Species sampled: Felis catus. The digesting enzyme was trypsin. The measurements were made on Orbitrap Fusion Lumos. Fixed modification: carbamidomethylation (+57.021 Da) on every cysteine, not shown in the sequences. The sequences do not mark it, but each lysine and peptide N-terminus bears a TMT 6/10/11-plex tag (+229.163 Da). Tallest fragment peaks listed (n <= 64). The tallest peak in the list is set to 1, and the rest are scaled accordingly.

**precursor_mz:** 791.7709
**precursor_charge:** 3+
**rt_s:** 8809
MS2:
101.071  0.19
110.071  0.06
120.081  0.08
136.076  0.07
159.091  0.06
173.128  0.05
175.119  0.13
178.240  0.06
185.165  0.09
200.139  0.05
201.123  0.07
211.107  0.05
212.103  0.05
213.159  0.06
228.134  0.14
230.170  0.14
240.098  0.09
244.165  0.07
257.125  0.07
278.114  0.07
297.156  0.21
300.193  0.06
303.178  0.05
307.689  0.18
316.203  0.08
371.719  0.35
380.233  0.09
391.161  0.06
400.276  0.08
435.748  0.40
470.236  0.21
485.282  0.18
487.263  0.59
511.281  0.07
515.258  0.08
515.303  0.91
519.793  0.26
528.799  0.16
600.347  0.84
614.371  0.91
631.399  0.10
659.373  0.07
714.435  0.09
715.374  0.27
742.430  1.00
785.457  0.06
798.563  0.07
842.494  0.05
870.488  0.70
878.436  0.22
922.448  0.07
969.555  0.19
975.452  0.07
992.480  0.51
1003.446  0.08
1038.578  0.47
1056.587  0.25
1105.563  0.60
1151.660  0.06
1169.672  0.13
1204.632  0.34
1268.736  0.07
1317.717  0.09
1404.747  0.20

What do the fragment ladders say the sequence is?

The neutral mass is 2372.291 Da for the 3+ precursor at m/z 791.7709.

y series, read from the C-terminus, starting from water plus a proton (19.018):
y1 175.119: +156.101 = R
y? 487.263: +312.144 = residues left unassigned
y? 600.347: +113.084 = L/I
y? 715.374: +115.027 = D
y? 878.436: +163.062 = Y
y? 992.480: +114.044 = N
y? 1105.563: +113.083 = L/I
y? 1204.632: +99.069 = V
y? 1317.717: +113.085 = L/I
y? 1404.747: +87.030 = S
Last y ion to whole peptide (MH+): 968.55 = residues left unassigned

From the N-terminus, the b series, with one proton (1.007) as its origin:
b2 400.276: +399.269 = perhaps A + V, or G + L/I, after taking off the terminal +229.16 (order unknown)
b3 515.303: +115.027 = D
b4 614.371: +99.068 = V
b5 742.430: +128.059 = Q
b6 870.488: +128.058 = Q
b7 969.555: +99.067 = V
b8 1056.587: +87.032 = S
b9 1169.672: +113.085 = L/I
b10 1268.736: +99.064 = V

These singly charged ions give only part of the sequence: [399.269]DVQQVSLVLNYDL[312.144]R. Each L may be isoleucine.

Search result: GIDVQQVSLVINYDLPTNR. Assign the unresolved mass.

399.269 = (+229.16)-GI (calculated 399.268)
312.144 = PTN (calculated 312.143)
Calculated mass 2372.290 Da; observed 2372.291 Da.

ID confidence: 99%
Labelled peaks: y1 (175.119), y4 (487.263), y5 (600.347), y6 (715.374), y7 (878.436), y8 (992.480), y9 (1105.563), y10 (1204.632), y11 (1317.717), y12 (1404.747), b2 (400.276), b3 (515.303), b4 (614.371), b5 (742.430), b6 (870.488), b7 (969.555), b8 (1056.587), b9 (1169.672), b10 (1268.736), y4-NH3 (470.236), y8-NH3 (975.452), b8-H2O (1038.578), b9-H2O (1151.660), a5 (714.435), a6 (842.494), internal-SL-CO (173.128), internal-LV-CO (185.165), internal-VQ-CO (200.139), internal-SL (201.123), internal-LV (213.159), internal-VQ (228.134), internal-QQ (257.125), internal-NY (278.114), internal-VSL (300.193), Q immonium (101.071), Y immonium (136.076), cleaved tag (230.170)